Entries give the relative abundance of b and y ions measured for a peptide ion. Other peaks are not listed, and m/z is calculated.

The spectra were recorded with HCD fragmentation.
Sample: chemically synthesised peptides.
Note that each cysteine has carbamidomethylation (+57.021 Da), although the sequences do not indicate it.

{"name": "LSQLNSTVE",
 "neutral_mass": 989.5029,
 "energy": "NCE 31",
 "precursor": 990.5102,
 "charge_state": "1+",
 "mass": [201.123, 247.129, 329.182, 442.266, 556.309, 643.341, 790.394],
 "I": [16, 15, 100, 40, 30, 15, 8],
 "ion": ["b2", "y2", "b3", "b4", "b5", "b6", "y7"]}

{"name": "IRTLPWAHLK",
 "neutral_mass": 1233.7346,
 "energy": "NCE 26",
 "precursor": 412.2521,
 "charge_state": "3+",
 "mass": [147.113, 199.132, 234.650, 242.666, 260.197, 270.192, 291.192, 371.240, 376.216, 384.232, 397.256, 468.293, 484.324, 488.280, 561.333, 581.377, 654.372, 751.425, 767.456, 838.493],
 "I": [7, 2, 4, 4, 12, 3, 12, 22, 36, 3, 16, 49, 100, 5, 3, 8, 35, 22, 5, 6],
 "ion": ["y1", "y3^2", "y4^2", "b4^2", "y2", "b2", "b5^2", "b3", "y6^2", "b6^2", "y3", "y4", "b4", "b8^2", "y9^2", "b5", "y5", "y6", "b6", "b7"]}

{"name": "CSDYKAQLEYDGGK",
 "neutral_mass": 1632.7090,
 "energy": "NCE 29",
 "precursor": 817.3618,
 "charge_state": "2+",
 "mass": [147.113, 204.134, 248.070, 261.156, 363.097, 376.183, 526.160, 539.246, 554.785, 636.317, 654.255, 668.289, 693.830, 725.292, 737.346, 781.373, 853.351, 966.435, 980.468, 1095.478, 1108.563, 1258.541, 1271.627, 1373.568, 1386.654],
 "I": [23, 18, 19, 79, 97, 33, 22, 44, 10, 30, 11, 31, 18, 27, 14, 34, 12, 13, 100, 13, 41, 3, 16, 14, 11],
 "ion": ["y1", "y2", "b2", "y3", "b3", "y4", "b4", "y5", "y10^2", "y11^2", "b5", "y6", "y12^2", "b6", "y13^2", "y7", "b7", "b8", "y9", "b9", "y10", "b10", "y11", "b11", "y12"]}